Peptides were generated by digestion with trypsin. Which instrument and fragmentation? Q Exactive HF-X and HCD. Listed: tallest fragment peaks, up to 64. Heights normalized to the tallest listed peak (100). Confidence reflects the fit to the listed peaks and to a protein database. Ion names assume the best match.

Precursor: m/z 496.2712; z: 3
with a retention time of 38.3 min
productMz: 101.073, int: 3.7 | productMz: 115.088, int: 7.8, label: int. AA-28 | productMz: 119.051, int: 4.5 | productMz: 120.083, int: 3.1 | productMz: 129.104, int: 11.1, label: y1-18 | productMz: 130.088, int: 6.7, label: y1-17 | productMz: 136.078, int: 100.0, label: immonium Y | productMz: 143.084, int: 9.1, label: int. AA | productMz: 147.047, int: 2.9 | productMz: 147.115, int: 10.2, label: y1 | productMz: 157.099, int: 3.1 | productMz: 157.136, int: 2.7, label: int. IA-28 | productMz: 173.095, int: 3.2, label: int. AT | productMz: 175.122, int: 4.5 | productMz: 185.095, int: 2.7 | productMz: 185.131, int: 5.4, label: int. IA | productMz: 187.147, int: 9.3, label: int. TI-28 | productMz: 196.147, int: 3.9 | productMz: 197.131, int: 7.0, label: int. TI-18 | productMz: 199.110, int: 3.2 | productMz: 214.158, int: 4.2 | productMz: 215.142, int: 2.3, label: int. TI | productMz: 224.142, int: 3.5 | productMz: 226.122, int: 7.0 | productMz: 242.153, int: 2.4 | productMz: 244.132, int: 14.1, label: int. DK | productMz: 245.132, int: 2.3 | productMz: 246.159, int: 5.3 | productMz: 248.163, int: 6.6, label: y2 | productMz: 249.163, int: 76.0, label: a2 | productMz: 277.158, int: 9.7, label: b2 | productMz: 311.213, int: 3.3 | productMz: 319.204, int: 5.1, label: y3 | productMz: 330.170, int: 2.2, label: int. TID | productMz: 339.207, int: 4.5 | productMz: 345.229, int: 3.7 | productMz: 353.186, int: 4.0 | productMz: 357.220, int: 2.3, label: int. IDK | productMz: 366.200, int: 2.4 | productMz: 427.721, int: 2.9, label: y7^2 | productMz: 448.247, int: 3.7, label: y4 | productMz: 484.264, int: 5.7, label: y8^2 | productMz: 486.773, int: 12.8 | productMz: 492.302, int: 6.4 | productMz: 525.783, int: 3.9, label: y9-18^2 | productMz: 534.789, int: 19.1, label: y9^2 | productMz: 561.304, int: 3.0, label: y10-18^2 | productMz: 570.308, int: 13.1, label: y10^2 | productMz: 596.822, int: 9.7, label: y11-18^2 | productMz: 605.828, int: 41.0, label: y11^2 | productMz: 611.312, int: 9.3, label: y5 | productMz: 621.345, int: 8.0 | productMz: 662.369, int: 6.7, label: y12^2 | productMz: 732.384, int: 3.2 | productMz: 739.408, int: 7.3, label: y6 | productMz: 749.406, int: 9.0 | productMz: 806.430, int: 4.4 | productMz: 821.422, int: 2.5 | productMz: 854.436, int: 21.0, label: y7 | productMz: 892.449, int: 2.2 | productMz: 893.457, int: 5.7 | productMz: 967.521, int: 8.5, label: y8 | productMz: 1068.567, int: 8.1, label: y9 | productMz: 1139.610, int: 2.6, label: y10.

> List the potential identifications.
  YIAATIDKYEATK, very strong, 99%
Probably co-isolated: QLQEFVAR/2 at m/z 495.78, with y1 175.122, b2 242.153, y2 246.159, y3 345.229, y4 492.302, y5 621.345, y6 749.406